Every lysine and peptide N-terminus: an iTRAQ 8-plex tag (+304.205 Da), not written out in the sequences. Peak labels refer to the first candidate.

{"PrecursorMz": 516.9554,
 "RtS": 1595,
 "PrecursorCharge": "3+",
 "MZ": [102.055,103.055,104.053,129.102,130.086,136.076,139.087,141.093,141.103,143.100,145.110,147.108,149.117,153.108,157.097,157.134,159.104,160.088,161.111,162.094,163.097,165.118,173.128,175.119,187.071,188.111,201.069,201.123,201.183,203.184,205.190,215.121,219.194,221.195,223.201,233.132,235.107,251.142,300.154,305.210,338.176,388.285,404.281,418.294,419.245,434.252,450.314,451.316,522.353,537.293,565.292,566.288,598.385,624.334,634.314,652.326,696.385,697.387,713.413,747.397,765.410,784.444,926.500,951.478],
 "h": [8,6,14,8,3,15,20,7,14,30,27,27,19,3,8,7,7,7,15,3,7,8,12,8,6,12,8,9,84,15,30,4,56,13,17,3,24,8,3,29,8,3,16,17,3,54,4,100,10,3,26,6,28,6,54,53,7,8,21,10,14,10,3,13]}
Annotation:
451.32 → y1
598.39 → y2
713.41 → y3
784.44 → y4
434.25 → b1
565.29 → b2
652.33 → b3
765.41 → b4
951.48 → b6
696.39 → y3-NH3
634.31 → b3-H2O
747.40 → b4-H2O
537.29 → a2
624.33 → a3
300.15 → int. LAD
102.06 → imm E
104.05 → imm M
305.21 → cleaved tag
Plausible peptides: {"EMSLADFK": 0.99}
Modifications: only the fixed ones; Molecular formula: C55[13C]14H113N15[15N]2O20S; Cleavages seen: 7 of 7; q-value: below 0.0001; Measured neutral mass: 1547.844 Da

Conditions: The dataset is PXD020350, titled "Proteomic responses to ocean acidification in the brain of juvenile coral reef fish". Organism of origin: Acanthochromis polyacanthus. Enzyme: trypsin. Acquired on Q Exactive HF.